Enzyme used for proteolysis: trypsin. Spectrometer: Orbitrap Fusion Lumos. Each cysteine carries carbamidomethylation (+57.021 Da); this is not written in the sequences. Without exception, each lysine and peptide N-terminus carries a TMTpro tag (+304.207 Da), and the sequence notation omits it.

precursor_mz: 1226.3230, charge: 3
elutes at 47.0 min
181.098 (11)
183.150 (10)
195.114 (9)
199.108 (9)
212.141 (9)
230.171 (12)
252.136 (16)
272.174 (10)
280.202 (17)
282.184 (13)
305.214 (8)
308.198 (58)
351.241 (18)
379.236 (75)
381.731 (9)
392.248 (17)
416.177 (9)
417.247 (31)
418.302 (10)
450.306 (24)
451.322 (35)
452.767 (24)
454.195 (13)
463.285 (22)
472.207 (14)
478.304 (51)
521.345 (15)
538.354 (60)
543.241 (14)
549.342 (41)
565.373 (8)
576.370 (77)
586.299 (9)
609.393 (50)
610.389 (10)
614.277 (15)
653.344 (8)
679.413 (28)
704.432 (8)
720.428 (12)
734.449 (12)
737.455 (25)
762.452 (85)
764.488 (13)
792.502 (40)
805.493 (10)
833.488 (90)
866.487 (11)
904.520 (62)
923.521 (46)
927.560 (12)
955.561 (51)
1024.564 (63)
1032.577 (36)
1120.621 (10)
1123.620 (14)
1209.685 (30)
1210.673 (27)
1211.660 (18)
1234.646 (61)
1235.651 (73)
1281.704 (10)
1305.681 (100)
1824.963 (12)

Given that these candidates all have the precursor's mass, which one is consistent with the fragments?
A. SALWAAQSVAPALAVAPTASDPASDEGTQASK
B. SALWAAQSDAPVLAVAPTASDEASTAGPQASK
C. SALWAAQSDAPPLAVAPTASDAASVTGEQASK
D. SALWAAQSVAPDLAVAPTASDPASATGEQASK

Option C. How many b and y ions match? 12 for A, 13 for B, 18 for C and 14 for D.

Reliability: 0.99
Interpreted peaks:
  181.098 internal PT-18
  195.114 internal PP
  199.108 internal PT
  282.184 internal PLA
  305.214 tag ion
  308.198 internal PPL
  379.236 internal APPL
  392.248 b1
  416.177 internal TGEQ
  451.322 y1
  463.285 b2
  472.207 internal PTASD
  478.304 internal PPLAV
  538.354 y2
  543.241 internal PTASDA
  549.342 internal PPLAVA
  576.370 b3
  609.393 y3
  720.428 y4-17
  737.455 y4
  762.452 b4
  805.493 a5
  833.488 b5
  866.487 y5
  904.520 b6
  923.521 y6
  1024.564 y7
  1032.577 b7
  1210.673 y9
  1234.646 b9
  1235.651 b9+i
  1281.704 y10
  1305.681 b10